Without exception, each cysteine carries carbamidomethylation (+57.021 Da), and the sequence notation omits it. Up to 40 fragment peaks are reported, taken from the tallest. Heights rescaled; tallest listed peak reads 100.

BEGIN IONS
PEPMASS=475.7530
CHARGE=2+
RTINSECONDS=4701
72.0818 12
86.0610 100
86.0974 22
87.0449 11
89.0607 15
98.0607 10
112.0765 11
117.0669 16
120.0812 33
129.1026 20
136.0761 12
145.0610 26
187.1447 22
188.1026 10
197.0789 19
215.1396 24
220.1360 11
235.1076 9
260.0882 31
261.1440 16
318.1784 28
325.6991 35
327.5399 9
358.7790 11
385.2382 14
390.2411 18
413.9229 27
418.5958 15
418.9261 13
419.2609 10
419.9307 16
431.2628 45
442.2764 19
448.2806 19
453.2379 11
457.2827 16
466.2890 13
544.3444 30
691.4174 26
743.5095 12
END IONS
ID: SGDFIIGNK (very strong)
PTMs: none | Calculated mass: 949.4869 Da | Bond coverage: 5 of 8 | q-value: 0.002 | Protein: Glutathione S-transferase P 10 (gst-10, Q9N4X8) | Protein's organism: Caenorhabditis elegans | Peptide ends: one end was not made by the enzyme | Residues the ladder does not order: S1-G2, G7-K9
Explained peaks:
- imm. L/I, 86.0974
- a2+, 117.0669
- imm. F, 120.0812
- y1-H2O+, 129.1026
- b2+, 145.0610
- b3+, 260.0882
- y3+, 318.1784
- y4+, 431.2628
- y5+, 544.3444
- y6+, 691.4174

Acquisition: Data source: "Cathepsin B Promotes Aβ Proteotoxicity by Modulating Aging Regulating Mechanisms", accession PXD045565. Sample origin: Caenorhabditis elegans. The proteins had been digested by trypsin. Measured on Q Exactive (HCD).